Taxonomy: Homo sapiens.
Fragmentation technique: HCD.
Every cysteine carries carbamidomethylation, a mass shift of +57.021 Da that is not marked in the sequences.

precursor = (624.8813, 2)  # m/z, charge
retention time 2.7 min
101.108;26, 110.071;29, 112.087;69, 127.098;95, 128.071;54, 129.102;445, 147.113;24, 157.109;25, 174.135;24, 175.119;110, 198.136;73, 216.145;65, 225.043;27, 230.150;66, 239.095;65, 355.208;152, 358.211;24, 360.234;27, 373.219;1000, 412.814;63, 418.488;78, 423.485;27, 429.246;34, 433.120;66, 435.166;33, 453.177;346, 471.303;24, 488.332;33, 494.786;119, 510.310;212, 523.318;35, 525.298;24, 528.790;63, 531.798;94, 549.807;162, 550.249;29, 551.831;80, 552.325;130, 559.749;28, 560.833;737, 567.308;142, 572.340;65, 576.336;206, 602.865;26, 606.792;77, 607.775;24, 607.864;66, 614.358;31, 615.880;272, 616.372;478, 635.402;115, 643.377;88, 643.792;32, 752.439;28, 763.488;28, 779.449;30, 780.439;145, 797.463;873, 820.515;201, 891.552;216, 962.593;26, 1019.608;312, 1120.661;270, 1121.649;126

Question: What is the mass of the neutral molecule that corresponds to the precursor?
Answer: Multiplying (m/z − 1.00728) by 2 gives a neutral mass of 1247.748 Da.

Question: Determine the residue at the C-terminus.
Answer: K = lysine.

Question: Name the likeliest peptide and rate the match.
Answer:
- KTGAAGKFKRGK, probability 0.99

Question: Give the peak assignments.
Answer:
a1: 101.11
immonium R-17: 112.09
y1-18: 129.10
y1: 147.11
b2: 230.15
b4: 358.21
y3: 360.23
b5: 429.25
y4-17: 471.30
y4: 488.33
y10^2: 510.31
b10^2: 523.32
b11^2: 551.83
y11-17^2: 552.33
y11^2: 560.83
b7: 614.36
precursor-18^2: 615.88
precursor-17^2: 616.37
y5: 635.40
y6: 763.49
y7: 820.52
y8: 891.55
y9: 962.59
y10: 1019.61
y11: 1120.66

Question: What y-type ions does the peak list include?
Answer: y1, y3, y4, y5, y6, y7, y8, y9, y10 and y11.

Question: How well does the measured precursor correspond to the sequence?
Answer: Against the calculated m/z of 624.8804, the error is +1.4 ppm.